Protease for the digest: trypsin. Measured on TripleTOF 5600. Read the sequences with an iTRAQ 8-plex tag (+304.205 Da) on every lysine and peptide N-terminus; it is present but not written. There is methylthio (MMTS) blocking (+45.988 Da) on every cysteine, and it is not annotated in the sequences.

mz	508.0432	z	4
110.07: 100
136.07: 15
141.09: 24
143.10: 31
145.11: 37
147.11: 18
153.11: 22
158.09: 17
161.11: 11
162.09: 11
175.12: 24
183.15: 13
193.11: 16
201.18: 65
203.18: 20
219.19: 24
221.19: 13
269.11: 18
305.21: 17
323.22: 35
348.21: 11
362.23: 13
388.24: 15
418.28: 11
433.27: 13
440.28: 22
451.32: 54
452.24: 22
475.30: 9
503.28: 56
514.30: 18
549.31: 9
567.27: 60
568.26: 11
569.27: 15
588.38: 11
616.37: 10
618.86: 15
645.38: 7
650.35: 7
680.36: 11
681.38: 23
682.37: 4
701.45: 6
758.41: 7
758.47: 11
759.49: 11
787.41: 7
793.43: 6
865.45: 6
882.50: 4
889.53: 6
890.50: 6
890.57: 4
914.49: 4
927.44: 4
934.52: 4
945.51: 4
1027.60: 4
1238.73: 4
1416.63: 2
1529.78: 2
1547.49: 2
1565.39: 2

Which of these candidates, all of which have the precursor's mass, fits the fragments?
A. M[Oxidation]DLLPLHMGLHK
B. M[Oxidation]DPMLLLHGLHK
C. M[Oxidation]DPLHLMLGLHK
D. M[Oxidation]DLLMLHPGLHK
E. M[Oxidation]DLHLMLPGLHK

Answer: A
The number of matched b and y ions is 10 for A, 5 for B, 5 for C, 8 for D and 6 for E.

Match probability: 99%
Fragment ions: 110.07 = imm(H), 305.21 = tag ion, 451.32 = y1, 452.24 = b1, 567.27 = b2, 588.38 = y2, 618.86 = y8^2+, 680.36 = b3, 758.47 = y4, 793.43 = b4, 889.53 = y5, 890.50 = b5